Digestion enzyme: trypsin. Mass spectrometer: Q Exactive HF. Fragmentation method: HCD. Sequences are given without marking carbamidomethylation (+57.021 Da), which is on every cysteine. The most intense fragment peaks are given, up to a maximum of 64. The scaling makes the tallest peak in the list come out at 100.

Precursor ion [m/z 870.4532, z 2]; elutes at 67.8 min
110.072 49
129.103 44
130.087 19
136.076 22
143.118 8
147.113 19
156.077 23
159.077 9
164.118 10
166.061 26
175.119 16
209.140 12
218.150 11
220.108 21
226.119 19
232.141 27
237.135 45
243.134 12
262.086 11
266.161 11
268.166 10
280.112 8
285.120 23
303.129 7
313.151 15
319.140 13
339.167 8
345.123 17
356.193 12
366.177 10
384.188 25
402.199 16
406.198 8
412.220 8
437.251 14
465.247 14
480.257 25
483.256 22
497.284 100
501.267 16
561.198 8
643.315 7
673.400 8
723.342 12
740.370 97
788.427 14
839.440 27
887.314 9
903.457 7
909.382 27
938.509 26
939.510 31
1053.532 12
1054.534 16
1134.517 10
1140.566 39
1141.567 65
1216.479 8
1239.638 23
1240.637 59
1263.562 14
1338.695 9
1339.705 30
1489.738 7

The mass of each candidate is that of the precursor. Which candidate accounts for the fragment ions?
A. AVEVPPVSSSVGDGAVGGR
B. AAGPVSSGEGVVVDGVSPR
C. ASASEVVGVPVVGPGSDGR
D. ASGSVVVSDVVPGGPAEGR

ASGSVVVSDVVPGGPAEGR, option D.

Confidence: 0.99
Marked peaks: 740.370 y8; 1140.566 y12; 232.141 y2; 839.440 y9; 938.509 y10; 384.188 b5-H2O; 285.120 b4-H2O; 1239.638 y13; 483.256 b6-H2O; 226.119 internal GPA; 175.119 y1; 501.267 b6; 1054.534 y11+i; 402.199 b5; 723.342 y8-NH3; 1053.532 y11; 1338.695 y14; 159.077 b2; 303.129 b4; 643.315 y7